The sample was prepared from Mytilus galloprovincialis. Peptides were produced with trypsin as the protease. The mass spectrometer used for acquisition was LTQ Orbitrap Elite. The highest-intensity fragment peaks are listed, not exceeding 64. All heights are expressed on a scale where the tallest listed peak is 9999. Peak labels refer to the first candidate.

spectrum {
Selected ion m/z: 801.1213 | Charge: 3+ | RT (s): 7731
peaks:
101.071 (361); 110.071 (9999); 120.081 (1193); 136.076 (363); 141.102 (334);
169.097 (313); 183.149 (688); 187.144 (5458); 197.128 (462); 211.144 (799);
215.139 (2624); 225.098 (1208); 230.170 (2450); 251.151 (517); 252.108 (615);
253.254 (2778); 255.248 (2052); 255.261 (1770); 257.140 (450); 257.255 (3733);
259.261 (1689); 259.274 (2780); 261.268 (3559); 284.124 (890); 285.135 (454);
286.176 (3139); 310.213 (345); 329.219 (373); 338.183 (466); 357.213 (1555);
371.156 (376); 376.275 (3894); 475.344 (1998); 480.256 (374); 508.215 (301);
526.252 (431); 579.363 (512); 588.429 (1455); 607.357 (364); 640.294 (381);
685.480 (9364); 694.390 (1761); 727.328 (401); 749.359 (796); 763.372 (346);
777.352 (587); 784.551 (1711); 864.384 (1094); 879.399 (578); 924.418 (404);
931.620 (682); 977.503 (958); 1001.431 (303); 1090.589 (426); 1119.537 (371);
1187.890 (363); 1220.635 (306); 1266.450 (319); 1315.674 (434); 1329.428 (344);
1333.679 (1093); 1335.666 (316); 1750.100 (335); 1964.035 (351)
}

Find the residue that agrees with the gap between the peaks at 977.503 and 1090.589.
Observed difference: 113.086. Matching residue: leucine or isoleucine (L/I). Residue mass: 113.084.

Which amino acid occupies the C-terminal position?
Lysine, written K.

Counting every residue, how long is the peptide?
Residue count: 20.

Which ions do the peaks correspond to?
376.275 is y1, 475.344 is y2, 588.429 is y3, 685.480 is y4, 784.551 is y5, 931.620 is y6, 215.139 is b2, 286.176 is b3, 357.213 is b4, 607.357 is b6, 694.390 is b7, 977.503 is b10, 1090.589 is b11, 1333.679 is b13, 197.128 is b2-18, 1315.674 is b13-18, 187.144 is a2, 329.219 is a4, 579.363 is a6, 141.102 is int(PA-28), 169.097 is int(PA), 183.149 is int(PL-28), 211.144 is int(PL), 225.098 is int(HS), 251.151 is int(LH), 252.108 is int(NH), 257.140 is int(HF-28), 284.124 is int(PAD), 285.135 is int(HF), 310.213 is int(VPL), 338.183 is int(LHS), 371.156 is int(SPAD), 526.252 is int(PADLE), 640.294 is int(PADLEN), 110.071 is immonium H, 120.081 is immonium F, 230.170 is cleaved tag

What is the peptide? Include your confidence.
* TIAALHSPADLENHFVPLVK[+229.1629] (almost certain, 99%)

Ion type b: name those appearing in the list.
b2, b3, b4, b6, b7, b10, b11 and b13.